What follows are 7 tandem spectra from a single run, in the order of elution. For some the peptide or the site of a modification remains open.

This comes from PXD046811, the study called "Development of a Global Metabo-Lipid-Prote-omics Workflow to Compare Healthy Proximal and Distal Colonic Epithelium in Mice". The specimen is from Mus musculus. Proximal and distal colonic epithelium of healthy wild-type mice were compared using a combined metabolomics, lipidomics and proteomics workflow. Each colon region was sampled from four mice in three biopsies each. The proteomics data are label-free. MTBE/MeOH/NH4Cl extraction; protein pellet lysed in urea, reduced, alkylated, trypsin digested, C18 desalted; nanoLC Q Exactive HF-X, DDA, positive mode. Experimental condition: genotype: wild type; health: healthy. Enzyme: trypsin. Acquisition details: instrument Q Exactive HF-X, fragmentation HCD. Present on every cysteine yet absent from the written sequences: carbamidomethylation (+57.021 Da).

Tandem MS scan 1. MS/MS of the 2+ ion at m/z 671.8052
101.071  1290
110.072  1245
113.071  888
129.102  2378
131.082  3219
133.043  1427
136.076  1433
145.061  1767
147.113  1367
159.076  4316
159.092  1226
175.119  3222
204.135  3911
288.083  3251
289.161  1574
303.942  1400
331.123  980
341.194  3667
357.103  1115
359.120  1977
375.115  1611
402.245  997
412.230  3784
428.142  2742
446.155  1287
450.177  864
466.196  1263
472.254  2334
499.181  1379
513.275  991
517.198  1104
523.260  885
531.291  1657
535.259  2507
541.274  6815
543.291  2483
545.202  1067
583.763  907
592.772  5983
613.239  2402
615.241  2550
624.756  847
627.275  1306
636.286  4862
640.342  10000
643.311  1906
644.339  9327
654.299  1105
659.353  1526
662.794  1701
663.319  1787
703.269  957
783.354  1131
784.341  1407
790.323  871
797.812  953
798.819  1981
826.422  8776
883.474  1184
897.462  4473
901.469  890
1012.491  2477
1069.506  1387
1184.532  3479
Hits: no reliable match
Measured neutral mass: 1341.596 Da

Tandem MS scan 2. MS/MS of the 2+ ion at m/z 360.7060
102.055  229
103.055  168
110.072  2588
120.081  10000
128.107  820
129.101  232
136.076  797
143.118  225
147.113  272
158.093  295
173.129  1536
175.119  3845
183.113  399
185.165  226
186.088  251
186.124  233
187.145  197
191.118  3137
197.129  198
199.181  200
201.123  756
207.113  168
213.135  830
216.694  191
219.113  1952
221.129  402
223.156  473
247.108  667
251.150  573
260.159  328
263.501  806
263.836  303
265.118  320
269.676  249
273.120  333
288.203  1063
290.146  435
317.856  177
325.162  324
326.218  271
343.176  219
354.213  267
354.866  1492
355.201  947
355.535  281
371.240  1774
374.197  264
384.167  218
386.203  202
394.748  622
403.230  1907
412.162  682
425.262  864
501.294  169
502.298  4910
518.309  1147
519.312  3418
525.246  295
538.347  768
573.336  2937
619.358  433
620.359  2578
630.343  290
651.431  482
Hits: unknown
Measured neutral mass: 719.397 Da

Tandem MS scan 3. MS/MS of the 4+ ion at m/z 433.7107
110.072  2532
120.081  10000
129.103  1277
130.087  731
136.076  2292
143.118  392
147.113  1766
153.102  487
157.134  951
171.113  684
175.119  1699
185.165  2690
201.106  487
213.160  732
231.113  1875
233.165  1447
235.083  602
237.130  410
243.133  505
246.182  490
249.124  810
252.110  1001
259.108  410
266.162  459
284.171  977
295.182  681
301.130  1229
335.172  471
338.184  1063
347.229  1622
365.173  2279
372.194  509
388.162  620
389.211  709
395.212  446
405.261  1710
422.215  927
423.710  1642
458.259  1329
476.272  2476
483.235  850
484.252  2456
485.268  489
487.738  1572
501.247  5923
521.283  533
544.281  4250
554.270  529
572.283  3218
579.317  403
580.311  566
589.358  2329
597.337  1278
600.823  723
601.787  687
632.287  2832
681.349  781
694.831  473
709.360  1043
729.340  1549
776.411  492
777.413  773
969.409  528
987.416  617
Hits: no confident match
Measured neutral mass: 1730.814 Da
Seems to contain ions of: YHSLAPMYYR (3+), giving y1 175.119, b2 301.130, y2 338.184, b3 388.162, b4 501.247, b5 572.283, y4 632.287, y5 729.340

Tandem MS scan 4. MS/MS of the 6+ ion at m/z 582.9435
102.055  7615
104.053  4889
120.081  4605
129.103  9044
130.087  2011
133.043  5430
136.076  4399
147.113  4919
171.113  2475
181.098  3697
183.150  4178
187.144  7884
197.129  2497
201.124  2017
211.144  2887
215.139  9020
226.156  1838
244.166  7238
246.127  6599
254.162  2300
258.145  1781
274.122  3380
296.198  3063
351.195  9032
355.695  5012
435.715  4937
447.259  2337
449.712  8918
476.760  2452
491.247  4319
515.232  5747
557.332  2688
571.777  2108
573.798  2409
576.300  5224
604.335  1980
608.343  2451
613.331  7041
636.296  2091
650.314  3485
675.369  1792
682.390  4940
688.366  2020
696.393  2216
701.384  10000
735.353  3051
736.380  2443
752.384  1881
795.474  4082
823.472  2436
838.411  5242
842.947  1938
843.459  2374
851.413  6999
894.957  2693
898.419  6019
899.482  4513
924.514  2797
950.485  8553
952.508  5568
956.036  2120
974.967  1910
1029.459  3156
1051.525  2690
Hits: no confident match
Measured neutral mass: 3491.617 Da

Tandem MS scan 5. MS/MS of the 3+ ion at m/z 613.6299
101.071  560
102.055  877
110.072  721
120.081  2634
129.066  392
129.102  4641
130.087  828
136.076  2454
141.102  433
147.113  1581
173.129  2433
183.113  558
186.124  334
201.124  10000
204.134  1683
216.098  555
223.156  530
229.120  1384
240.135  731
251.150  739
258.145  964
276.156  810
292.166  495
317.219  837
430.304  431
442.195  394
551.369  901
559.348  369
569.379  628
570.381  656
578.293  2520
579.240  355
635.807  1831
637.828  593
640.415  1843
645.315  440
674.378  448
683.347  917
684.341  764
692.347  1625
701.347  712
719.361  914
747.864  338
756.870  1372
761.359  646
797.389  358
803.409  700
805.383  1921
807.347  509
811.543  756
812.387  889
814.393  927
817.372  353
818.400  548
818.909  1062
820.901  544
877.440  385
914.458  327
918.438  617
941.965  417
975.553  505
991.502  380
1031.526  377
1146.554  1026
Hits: none found
Measured neutral mass: 1837.868 Da

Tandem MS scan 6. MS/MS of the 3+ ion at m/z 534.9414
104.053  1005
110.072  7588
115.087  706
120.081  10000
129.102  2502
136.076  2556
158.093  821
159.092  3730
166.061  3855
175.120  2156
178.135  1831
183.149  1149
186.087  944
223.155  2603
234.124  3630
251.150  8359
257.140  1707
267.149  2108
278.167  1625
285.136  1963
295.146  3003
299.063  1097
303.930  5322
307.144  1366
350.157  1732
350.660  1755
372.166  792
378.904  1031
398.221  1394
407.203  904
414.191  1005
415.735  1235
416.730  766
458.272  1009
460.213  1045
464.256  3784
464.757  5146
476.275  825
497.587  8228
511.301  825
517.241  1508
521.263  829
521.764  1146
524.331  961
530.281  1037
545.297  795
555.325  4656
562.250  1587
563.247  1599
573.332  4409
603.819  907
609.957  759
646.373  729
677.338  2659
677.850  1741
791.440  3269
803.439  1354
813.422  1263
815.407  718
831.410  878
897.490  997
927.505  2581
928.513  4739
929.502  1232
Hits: unassigned
Measured neutral mass: 1601.802 Da

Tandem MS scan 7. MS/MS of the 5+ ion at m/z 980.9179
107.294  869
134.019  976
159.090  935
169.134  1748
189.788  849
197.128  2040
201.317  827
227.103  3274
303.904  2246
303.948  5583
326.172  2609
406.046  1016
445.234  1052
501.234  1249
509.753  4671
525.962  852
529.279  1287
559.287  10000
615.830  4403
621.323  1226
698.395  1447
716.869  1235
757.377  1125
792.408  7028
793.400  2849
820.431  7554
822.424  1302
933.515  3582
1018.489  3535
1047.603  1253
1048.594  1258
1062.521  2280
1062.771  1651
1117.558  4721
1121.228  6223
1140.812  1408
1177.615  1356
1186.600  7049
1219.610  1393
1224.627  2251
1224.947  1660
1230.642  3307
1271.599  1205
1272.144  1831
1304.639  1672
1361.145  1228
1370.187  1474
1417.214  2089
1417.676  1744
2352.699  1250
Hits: unidentified
Measured neutral mass: 4899.553 Da